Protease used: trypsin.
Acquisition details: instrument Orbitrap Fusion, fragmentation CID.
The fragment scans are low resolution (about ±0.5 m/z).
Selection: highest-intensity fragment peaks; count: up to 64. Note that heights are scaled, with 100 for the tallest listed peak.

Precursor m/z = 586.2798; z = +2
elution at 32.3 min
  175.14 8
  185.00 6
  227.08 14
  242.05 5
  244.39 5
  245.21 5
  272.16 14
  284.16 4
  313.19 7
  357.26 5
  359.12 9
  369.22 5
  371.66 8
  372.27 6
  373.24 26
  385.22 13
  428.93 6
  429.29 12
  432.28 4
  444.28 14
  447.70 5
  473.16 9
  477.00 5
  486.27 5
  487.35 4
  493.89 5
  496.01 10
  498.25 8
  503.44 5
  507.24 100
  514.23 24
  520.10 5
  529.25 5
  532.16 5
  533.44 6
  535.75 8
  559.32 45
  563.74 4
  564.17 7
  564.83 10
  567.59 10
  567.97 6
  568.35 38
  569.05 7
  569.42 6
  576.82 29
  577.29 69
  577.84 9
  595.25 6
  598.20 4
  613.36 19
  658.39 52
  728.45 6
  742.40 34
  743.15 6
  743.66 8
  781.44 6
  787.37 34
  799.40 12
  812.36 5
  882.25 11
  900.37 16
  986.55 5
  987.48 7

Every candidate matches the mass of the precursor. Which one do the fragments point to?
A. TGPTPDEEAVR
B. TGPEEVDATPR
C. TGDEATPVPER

B
b and y ions matched: 5 for A, 15 for B and 4 for C.

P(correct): 0.99
Fragment matches:
y1: 175.14
y2: 272.16
y3: 373.24
y4: 444.28
y5: 559.32
y6: 658.39
y7: 787.37
y9(2+): 507.24
y10(2+): 535.75
b4: 385.22
b5: 514.23
b6: 613.36
b7: 728.45
b8: 799.40
b9: 900.37
y9-H2O(2+): 498.25
b6-H2O: 595.25
b8-H2O: 781.44
a4: 357.26
a5: 486.27
precursor-H2O(2+): 577.29